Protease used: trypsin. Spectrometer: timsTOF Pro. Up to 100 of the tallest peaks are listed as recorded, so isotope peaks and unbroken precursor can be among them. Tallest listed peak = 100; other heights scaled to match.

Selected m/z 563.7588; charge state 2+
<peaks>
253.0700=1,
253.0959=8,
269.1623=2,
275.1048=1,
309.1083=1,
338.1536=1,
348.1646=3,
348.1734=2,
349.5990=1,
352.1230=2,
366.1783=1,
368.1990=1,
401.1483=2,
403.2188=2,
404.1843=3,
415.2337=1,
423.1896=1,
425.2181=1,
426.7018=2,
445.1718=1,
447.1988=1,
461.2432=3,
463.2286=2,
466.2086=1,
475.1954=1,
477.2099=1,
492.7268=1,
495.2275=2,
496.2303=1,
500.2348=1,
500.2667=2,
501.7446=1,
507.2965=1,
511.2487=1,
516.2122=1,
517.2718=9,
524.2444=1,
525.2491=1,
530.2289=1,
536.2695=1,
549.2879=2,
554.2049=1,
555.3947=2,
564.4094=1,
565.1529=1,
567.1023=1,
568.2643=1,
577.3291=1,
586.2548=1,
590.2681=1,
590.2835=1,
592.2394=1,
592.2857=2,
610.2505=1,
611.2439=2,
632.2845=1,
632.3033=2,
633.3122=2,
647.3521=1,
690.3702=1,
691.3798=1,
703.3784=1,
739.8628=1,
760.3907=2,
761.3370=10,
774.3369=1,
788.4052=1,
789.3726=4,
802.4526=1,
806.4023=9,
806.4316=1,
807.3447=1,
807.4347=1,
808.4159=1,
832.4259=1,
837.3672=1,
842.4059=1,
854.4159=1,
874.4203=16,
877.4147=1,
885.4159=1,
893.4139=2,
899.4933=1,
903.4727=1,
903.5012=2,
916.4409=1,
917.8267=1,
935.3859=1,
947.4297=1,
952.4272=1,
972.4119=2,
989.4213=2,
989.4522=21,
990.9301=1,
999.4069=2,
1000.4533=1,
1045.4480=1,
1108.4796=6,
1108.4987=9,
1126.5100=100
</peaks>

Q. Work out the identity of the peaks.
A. 404.1843 = y3, 517.2718 = y4, 632.3033 = y5, 761.3370 = y6, 874.4203 = y7, 989.4522 = y8, 253.0959 = b2, 366.1783 = b3, 495.2275 = b4, 610.2505 = b5, 837.3672 = b7, 972.4119 = y8-NH3, 348.1646 = b3-H2O, 477.2099 = b4-H2O, 592.2394 = b5-H2O, 935.3859 = b8-NH3, 1126.5100 = prec, 496.2303 = b4 isotope, 633.3122 = y5 isotope

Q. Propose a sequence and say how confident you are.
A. HDLEDLNDR - confident, 99%